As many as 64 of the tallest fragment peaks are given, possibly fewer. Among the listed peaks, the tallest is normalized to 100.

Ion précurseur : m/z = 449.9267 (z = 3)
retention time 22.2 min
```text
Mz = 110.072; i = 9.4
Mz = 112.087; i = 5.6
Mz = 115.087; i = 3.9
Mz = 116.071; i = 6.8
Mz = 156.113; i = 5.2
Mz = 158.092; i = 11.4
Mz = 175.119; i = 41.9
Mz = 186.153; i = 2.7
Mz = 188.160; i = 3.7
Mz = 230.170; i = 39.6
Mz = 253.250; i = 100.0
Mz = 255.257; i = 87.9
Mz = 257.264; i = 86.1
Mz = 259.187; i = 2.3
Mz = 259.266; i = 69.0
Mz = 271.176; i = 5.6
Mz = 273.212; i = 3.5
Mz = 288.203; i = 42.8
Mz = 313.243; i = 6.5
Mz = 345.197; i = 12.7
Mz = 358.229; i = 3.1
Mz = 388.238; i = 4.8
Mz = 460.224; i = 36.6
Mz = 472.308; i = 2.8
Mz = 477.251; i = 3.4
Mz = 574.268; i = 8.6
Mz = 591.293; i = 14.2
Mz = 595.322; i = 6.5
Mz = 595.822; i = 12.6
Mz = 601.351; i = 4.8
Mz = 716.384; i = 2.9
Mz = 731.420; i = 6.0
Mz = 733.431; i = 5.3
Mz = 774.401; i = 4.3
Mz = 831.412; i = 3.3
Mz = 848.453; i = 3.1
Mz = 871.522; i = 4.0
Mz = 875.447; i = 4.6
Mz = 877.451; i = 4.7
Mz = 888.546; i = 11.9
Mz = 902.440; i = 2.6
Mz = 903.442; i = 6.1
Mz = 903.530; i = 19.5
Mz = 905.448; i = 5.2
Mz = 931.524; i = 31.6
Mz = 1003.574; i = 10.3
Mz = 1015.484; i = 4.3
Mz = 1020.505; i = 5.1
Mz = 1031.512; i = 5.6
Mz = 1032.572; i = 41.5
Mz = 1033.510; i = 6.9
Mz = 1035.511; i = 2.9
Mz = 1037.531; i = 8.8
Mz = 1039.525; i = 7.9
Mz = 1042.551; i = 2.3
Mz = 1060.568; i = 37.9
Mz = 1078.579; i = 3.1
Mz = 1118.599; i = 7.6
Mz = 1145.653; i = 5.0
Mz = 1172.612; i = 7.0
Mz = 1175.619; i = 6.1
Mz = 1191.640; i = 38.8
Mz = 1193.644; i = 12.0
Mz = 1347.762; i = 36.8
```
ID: [TMT6plex]-DDNK[TMT6plex]ELR, high
Formula: C51[13C]8H100N14[15N]2O19; Precursor mass error: +1.7 ppm; Bond coverage: 6 of 6; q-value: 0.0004; Protein's organism: Pisum sativum; Precursor neutral mass: 1346.758 Da; Order taken from the database: none
Ions assigned:
```text
Mz = 110.072; i = 9.4; annotation = ?
Mz = 112.087; i = 5.6; annotation = imm R-NH3
Mz = 115.087; i = 3.9; annotation = ?
Mz = 116.071; i = 6.8; annotation = ?
Mz = 156.113; i = 5.2; annotation = ?
Mz = 158.092; i = 11.4; annotation = y1-NH3
Mz = 175.119; i = 41.9; annotation = y1
Mz = 186.153; i = 2.7; annotation = ?
Mz = 188.160; i = 3.7; annotation = ?
Mz = 230.170; i = 39.6; annotation = intact tag
Mz = 253.250; i = 100.0; annotation = ?
Mz = 255.257; i = 87.9; annotation = ?
Mz = 257.264; i = 86.1; annotation = ?
Mz = 259.187; i = 2.3; annotation = ?
Mz = 259.266; i = 69.0; annotation = ?
Mz = 271.176; i = 5.6; annotation = y2-NH3
Mz = 273.212; i = 3.5; annotation = ?
Mz = 288.203; i = 42.8; annotation = y2
Mz = 313.243; i = 6.5; annotation = ?
Mz = 345.197; i = 12.7; annotation = b1
Mz = 358.229; i = 3.1; annotation = ?
Mz = 388.238; i = 4.8; annotation = ?
Mz = 460.224; i = 36.6; annotation = b2
Mz = 472.308; i = 2.8; annotation = ?
Mz = 477.251; i = 3.4; annotation = ?
Mz = 574.268; i = 8.6; annotation = b3
Mz = 591.293; i = 14.2; annotation = ?
Mz = 595.322; i = 6.5; annotation = ?
Mz = 595.822; i = 12.6; annotation = ?
Mz = 601.351; i = 4.8; annotation = NK[TMT6plex]E internal
Mz = 716.384; i = 2.9; annotation = ?
Mz = 731.420; i = 6.0; annotation = ?
Mz = 733.431; i = 5.3; annotation = ?
Mz = 774.401; i = 4.3; annotation = ?
Mz = 831.412; i = 3.3; annotation = ?
Mz = 848.453; i = 3.1; annotation = ?
Mz = 871.522; i = 4.0; annotation = y5-NH3
Mz = 875.447; i = 4.6; annotation = ?
Mz = 877.451; i = 4.7; annotation = ?
Mz = 888.546; i = 11.9; annotation = y5
Mz = 902.440; i = 2.6; annotation = ?
Mz = 903.442; i = 6.1; annotation = ?
Mz = 903.530; i = 19.5; annotation = a4
Mz = 905.448; i = 5.2; annotation = ?
Mz = 931.524; i = 31.6; annotation = b4
Mz = 1003.574; i = 10.3; annotation = y6
Mz = 1015.484; i = 4.3; annotation = ?
Mz = 1020.505; i = 5.1; annotation = ?
Mz = 1031.512; i = 5.6; annotation = ?
Mz = 1032.572; i = 41.5; annotation = a5
Mz = 1033.510; i = 6.9; annotation = ?
Mz = 1035.511; i = 2.9; annotation = ?
Mz = 1037.531; i = 8.8; annotation = ?
Mz = 1039.525; i = 7.9; annotation = ?
Mz = 1042.551; i = 2.3; annotation = b5-H2O
Mz = 1060.568; i = 37.9; annotation = b5
Mz = 1078.579; i = 3.1; annotation = ?
Mz = 1118.599; i = 7.6; annotation = ?
Mz = 1145.653; i = 5.0; annotation = ?
Mz = 1172.612; i = 7.0; annotation = ?
Mz = 1175.619; i = 6.1; annotation = ?
Mz = 1191.640; i = 38.8; annotation = ?
Mz = 1193.644; i = 12.0; annotation = ?
Mz = 1347.762; i = 36.8; annotation = prec
```

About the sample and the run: Organism of origin: Lathyrus oleraceus subsp. oleraceus. The digest was prepared with trypsin. Run on Q Exactive.